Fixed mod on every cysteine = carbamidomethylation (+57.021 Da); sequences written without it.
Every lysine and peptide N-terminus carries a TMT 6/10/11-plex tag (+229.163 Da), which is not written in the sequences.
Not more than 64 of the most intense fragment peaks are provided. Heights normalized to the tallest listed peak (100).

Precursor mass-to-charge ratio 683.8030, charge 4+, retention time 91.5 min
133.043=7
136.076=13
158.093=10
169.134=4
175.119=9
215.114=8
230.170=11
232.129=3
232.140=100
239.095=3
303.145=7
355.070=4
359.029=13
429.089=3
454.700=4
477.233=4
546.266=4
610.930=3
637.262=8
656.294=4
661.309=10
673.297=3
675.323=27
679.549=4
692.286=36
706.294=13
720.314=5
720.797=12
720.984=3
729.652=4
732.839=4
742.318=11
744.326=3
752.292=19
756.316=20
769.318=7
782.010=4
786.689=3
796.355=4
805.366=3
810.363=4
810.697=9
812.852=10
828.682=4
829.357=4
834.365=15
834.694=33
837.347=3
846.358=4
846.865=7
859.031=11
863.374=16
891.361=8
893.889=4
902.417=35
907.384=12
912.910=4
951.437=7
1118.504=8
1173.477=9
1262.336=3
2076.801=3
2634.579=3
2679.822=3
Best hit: CSCDRVTCDGAYRPVCAQDGR (prob. 99%)
Mods: only the fixed ones | Backbone bonds with an ion: 16 of 20 | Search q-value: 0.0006 | From protein: Agrin (AGRN, O00468) | Position in protein: 414-434 | Species: Homo sapiens | Neutral mass: 2731.183 Da
Ion assignments:
133.043 imm. C(cam)
136.076 imm. Y
158.093 y1-NH3+
175.119 y1+
215.114 y2-NH3+
230.170 cleaved tag
232.140 y2+
454.700 b5++
477.233 b2+
546.266 y5+
610.930 b13+++
637.262 b3+
675.323 y12++
679.549 precursor-NH3++++
692.286 b9++
706.294 y6+
720.797 b10++
729.652 b16+++
732.839 y13++
752.292 b4+
756.316 b11++
805.366 y7+
812.852 y14++
834.365 b19+++
834.694 b19+++ M+1
863.374 y15++
891.361 b5-NH3+
902.417 y8+
907.384 b13-NH3++
912.910 y16++

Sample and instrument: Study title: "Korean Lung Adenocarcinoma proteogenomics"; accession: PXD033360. Organism: Homo sapiens. Experimental condition: material: lung tissue; clinical group: never-smoker lung adenocarcinoma without EGFR or ALK alteration; extract: tryptic peptides, high-pH reversed-phase fraction, global proteome; fraction: 15. Protein digestion was performed with trypsin. These are HCD spectra acquired on Q Exactive.